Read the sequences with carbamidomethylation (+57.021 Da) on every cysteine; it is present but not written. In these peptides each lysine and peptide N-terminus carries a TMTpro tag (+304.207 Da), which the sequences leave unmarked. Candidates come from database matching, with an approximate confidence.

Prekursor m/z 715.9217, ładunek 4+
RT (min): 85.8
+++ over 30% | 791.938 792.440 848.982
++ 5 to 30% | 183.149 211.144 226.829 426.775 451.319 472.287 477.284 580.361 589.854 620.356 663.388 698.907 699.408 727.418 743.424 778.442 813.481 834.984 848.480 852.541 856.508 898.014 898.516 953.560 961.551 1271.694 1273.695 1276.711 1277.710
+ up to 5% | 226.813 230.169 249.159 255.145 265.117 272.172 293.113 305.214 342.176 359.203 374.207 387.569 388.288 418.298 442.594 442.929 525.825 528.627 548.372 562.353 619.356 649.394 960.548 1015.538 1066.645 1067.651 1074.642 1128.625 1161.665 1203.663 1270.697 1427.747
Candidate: KDPTQFAGEIVLPLYEK
Estimated confidence: likely
Runners-up: KDPTQFAGELVLPLYEK (unlikely)
I/L variants: identical fragment masses.
Observed mass: 2859.658 Da
Fragment ions, taking the likeliest candidate: b9²⁺ 13C (792.440), b9²⁺ (791.938), b10²⁺ 13C (848.982), b10²⁺ (848.480), y3 (743.424), y5 (953.560), y2 (580.361), b11²⁺ 13C (898.516), b5²⁺ (589.854), y1 (451.319), b7²⁺ 13C (699.408), b7²⁺ (698.907), b8²⁺ (727.418), b6²⁺ (663.388), b2²⁺ (426.775), b11²⁺ (898.014), int(LP-CO) (183.149), y5²⁺ (477.284), int(LP) (211.144), b2 (852.541), y4 (856.508), b4²⁺ (525.825), tag ion (305.214), int(PLY) (374.207), y2-H2O (562.353), b5-NH3 (1161.665), y6 13C (1067.651), int(YE) (293.113), int(YE-CO) (265.117), y6 (1066.645)
Likely interfering peptide: LSDLLDLSPR [z=2] - y2 (272.172), y3 (359.203), y4 (472.287), b3 (620.356), y7 (813.481), b6 (961.551), y9 (1015.538), b7 (1074.642)

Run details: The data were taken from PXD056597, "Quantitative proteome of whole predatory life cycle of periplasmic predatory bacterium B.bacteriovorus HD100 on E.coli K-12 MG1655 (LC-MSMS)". Species sampled: Bdellovibrio bacteriovorus HD100. The sample: strain: HD100 and K-12 MG1655; material: cell pellet; genotype: wild type; medium: Ca/HEPES buffer. Peptides were generated by digestion with trypsin. What were the spectra measured on? Orbitrap Fusion Lumos.